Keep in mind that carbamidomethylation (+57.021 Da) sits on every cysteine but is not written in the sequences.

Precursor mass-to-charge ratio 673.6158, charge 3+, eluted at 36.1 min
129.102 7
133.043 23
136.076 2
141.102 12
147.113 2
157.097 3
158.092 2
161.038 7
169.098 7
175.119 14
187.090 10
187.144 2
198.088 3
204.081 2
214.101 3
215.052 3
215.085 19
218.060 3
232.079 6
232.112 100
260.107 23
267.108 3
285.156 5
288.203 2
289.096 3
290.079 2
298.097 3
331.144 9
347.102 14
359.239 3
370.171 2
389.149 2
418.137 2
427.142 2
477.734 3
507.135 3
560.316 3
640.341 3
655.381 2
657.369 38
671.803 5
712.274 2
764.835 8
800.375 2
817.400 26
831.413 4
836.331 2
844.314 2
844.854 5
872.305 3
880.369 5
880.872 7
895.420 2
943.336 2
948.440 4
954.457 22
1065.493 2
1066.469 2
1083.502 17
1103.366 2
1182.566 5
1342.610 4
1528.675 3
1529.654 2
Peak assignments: a2+ = 232.112, y6+ = 657.369, y7+ = 817.400, a1+ = 133.043, b2+ = 260.107, y8+ = 954.457, y9+ = 1083.502, y1+ = 175.119, internal CGE = 347.102, b3+ = 331.144, y13++ = 764.835, y15++ isotope = 880.872, y11++ = 671.803, y15++ = 880.369, y10+ = 1182.566, y14++ = 844.854, y11+ = 1342.610, y8++ = 477.734, internal ACG = 289.096, y13+ = 1528.675, internal HC = 298.097, internal CGEC = 507.135, internal CG = 218.060, internal EH = 267.108, y3+ = 359.239, y5+ = 560.316, y6-NH3+ = 640.341, y9-H2O+ = 1065.493, internal ACGE = 418.137, y7-NH3+ = 800.375, y14-NH3++ = 836.331, y2+ = 288.203, internal EC = 290.079, internal EHC = 427.142, y1-NH3+ = 158.092, internal ECV = 389.149, y9-NH3+ = 1066.469, internal PSNA = 370.171
Hits:
#1 CVACGECVEHCPSNALR | very high
Modifications: only the fixed ones | Error: +1.4 ppm | Bonds covered: 13 of 16 | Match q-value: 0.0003 | From protein: Pyridine nucleotide-disulphide oxidoreductase family protein (TDE_2167, Q73KQ0) | Order not shown by the fragments: C1-V2, G5-E6, S13-N14

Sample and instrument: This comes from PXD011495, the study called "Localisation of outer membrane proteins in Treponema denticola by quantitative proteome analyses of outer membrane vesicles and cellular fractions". Taxonomy: Treponema denticola ATCC 35405. Experimental condition: strain: ATCC 35405. The protein sample was treated with trypsin for digestion. Run on Q Exactive, fragmented with HCD.